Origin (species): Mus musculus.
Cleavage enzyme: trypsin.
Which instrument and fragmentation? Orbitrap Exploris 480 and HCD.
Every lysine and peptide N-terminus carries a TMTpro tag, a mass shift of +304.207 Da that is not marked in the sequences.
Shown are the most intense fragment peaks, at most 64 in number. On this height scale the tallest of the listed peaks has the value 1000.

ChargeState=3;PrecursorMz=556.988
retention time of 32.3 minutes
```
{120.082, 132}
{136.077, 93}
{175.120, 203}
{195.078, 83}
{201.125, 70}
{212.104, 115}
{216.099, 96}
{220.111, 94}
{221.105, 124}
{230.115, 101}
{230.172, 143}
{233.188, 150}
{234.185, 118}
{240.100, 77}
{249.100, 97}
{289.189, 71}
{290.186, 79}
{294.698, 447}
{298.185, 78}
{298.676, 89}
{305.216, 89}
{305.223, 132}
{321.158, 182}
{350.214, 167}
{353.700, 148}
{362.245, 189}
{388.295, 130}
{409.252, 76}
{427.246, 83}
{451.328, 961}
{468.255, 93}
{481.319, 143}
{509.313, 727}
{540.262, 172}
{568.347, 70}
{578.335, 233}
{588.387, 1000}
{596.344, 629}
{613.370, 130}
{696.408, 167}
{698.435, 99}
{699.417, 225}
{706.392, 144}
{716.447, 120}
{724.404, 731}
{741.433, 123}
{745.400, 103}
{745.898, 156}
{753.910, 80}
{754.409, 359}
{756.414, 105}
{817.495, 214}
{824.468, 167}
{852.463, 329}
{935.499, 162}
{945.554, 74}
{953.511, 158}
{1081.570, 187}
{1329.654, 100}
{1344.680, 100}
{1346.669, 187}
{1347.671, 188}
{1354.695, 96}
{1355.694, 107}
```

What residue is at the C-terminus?
Lysine, written K.

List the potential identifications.
GFSQQTQHK [99%]

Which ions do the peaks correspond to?
451.328 [y1], 588.387 [y2], 294.698 [y2^2+], 716.447 [y3], 817.495 [y4], 409.252 [y4^2+], 945.554 [y5], 362.245 [b1], 509.313 [b2], 596.344 [b3], 724.404 [b4], 852.463 [b5], 953.511 [b6], 1081.570 [b7], 698.435 [y3-H2O], 699.417 [y3-NH3], 350.214 [y3-NH3^2+], 578.335 [b3-H2O], 706.392 [b4-H2O], 935.499 [b6-H2O], 481.319 [a2], 568.347 [a3], 696.408 [a4], 824.468 [a5], 212.104 [internal QT-H2O], 216.099 [internal SQ], 230.115 [internal QT], 120.082 [F immonium], 305.216 [intact tag]

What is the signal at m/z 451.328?
Ion: y1. m/z: 451.328. Corresponds to the last residue (K), charge 1+.

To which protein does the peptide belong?
Svs2 protein (Semg1, Q3B802), residues 275 to 283; number of other genes with the same peptide: 1.

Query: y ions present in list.
y1, y2, y3, y4 and y5.